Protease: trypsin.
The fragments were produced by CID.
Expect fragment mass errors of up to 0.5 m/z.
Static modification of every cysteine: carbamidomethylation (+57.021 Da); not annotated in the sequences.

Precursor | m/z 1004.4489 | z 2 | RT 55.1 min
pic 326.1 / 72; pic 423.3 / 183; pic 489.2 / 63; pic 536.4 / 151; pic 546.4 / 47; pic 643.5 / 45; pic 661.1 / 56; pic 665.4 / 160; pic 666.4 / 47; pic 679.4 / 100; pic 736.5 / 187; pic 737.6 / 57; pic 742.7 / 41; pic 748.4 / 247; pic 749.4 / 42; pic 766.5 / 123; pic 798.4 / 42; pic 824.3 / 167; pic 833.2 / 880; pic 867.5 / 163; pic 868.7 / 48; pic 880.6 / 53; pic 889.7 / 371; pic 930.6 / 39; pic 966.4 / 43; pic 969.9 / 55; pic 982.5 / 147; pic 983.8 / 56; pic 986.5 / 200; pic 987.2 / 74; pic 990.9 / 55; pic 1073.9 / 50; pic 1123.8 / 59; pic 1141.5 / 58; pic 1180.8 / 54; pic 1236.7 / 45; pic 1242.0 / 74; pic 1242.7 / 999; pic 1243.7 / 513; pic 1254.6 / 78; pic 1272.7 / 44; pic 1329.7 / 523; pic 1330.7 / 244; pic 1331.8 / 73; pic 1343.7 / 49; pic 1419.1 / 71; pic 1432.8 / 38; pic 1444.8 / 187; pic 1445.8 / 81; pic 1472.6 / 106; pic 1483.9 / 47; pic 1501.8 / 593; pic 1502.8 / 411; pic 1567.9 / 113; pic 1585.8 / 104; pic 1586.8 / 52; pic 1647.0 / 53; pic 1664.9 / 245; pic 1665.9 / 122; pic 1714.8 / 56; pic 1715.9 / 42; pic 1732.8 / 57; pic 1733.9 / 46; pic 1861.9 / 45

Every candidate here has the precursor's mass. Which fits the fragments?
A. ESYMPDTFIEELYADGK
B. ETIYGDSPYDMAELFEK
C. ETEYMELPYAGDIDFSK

B, that is, ETIYGDSPYDMAELFEK.

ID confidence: 0.99
Peak annotations: 1242.7: y10; 833.2: y14²⁺; 1501.8: y13; 1329.7: y11; 1243.7: y10 13C; 1502.8: y13 13C; 889.7: y15²⁺; 748.4: b7-H2O; 1664.9: y14; 1330.7: y11 13C; 736.5: y6; 1444.8: y12; 423.3: y3; 867.5: y7; 665.4: y5; 536.4: y4; 982.5: y8; 766.5: b7; 1665.9: y14 13C; 1567.9: b14-H2O; 1472.6: b13; 1585.8: b14; 679.4: b6; 1445.8: y12 13C; 1254.6: b11-H2O; 326.1: b3-H2O; 489.2: b4-H2O; 1141.5: b10; 1732.8: b15; 737.6: y6 13C; 1714.8: b15-H2O; 880.6: y15-H2O²⁺; 1586.8: b14 13C; 1343.7: b12; 868.7: y7 13C; 546.4: b5-H2O; 666.4: y5 13C; 1733.9: b15 13C; 1272.7: b11; 1715.9: b15-H2O 13C